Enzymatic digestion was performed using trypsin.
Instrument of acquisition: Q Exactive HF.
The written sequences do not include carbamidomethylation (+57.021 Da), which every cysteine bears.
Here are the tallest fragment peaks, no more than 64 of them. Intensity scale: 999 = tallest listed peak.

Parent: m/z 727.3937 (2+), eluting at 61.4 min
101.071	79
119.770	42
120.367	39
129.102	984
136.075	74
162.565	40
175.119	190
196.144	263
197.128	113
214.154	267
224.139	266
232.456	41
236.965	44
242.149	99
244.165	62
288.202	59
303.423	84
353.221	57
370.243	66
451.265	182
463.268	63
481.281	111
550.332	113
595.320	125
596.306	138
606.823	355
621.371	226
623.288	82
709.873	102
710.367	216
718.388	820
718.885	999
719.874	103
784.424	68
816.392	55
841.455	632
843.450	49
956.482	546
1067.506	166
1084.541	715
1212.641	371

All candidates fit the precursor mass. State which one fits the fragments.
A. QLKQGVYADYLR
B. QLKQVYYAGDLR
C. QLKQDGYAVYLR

(C)
Matched b and y ions: 9 for A, 8 for B and 12 for C.

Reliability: confident
Explained peaks:
ion	m/z
a1	101.071
imm Y	136.075
y1	175.119
a2	214.154
b2-H2O	224.139
b2	242.149
y2	288.202
b3-NH3	353.221
b3	370.243
y3	451.265
b4-NH3	481.281
y4	550.332
b5-H2O	595.320
b5-NH3	596.306
y10^2	606.823
y5	621.371
precursor-H2O^2	718.388
precursor-NH3^2	718.885
b7-NH3	816.392
y7	841.455
y8	956.482
y9-NH3	1067.506
y9	1084.541
y10	1212.641